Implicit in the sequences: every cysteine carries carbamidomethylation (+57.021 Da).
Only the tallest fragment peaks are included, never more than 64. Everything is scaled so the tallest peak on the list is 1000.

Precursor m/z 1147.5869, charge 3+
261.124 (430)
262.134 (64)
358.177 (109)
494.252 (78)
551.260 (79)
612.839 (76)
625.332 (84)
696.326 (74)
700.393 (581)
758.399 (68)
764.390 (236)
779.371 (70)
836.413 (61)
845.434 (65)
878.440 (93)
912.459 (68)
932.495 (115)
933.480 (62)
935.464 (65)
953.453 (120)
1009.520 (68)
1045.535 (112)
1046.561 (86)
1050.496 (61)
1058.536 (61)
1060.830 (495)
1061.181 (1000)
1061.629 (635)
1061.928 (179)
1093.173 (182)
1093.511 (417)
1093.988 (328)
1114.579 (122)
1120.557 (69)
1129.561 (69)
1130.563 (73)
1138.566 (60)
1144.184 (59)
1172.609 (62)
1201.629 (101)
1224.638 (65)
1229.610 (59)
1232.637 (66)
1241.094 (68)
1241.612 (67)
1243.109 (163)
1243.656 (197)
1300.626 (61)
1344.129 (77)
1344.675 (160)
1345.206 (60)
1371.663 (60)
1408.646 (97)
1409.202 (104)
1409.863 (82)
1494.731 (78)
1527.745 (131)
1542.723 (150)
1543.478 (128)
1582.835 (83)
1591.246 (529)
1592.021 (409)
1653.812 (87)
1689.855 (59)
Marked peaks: y6 at 700.393, y8 +PD at 912.459, y11 +GVR at 1224.638, y11^2+ at 612.839, y14 +SSE at 1527.745, y14^2+ at 764.390, y16^2+ +ID at 878.440, y20^2+ at 1114.579, b2 +YP at 261.124, b3 +P at 358.177, b6 +PAV at 625.332
Interpretation: YPPPAVESDAADIVFLIDSSEGVRPDGFAHIR
Chance of being right: 90%
Chemical formula: C155H234N40O49
Calculated monoisotopic mass: 3439.7048 Da
Precursor error: +9.9 ppm
Matched intensity: 20%
Backbone bonds with an ion: 9 of 31
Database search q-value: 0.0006
Source protein: Collagen alpha-3(VI) chain (COL6A3, P12111)
Protein positions: 1425-1456
Species: Homo sapiens
Measured neutral mass: 3439.739 Da
Order not shown by the fragments: Y1-P2, P4-V6, E7-D12, I13-L16, I17-D18, S19-E21, G22-R24, P25-D26, G27-R32

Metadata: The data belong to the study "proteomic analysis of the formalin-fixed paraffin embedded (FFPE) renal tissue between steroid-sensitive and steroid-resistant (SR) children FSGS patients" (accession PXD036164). The analysed material came from Homo sapiens. Sample details: material: kidney biopsy, formalin-fixed paraffin-embedded; clinical group: focal segmental glomerulosclerosis (children). Digest: trypsin. Instrument = Q Exactive HF; fragmentation = HCD.